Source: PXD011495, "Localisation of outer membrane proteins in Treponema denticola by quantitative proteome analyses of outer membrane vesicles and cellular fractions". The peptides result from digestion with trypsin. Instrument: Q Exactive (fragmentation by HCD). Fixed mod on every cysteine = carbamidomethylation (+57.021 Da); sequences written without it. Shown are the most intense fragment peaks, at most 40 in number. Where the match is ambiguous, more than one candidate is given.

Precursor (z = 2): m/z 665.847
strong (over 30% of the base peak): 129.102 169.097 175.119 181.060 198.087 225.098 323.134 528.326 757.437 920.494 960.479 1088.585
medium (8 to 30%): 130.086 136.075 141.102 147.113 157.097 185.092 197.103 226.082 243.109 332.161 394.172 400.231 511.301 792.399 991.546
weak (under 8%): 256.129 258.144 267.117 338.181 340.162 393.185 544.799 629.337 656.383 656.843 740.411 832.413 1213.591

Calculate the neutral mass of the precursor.
The neutral mass is 1329.679 Da, from (m/z − 1.00728) × 2.

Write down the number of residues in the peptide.
12 amino acid residues.

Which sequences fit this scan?
QNPAYTQPAGRK
Reliability: 0.99

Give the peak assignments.
147.113: y1, 528.326: y5, 656.383: y6, 757.437: y7, 920.494: y8, 1088.585: y10, 544.799: y10++, 243.109: b2, 340.162: b3, 129.102: y1-H2O, 130.086: y1-NH3, 511.301: y5-NH3, 740.411: y7-NH3, 225.098: b2-H2O, 226.082: b2-NH3, 323.134: b3-NH3, 393.185: b4-H2O, 394.172: b4-NH3, 656.843: prec-H2O++, 141.102: int(PA-CO), 169.097: int(PA), 332.161: int(PAY), 136.075: immonium Y

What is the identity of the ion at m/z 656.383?
m/z: 656.383 | Ion: y6 | Description: the last 6 residues (QPAGRK), charge 1+

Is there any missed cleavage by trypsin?
1 (after R11).

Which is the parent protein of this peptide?
Conserved domain protein (TDE_2566, Q73JZ9), residues 377 to 388.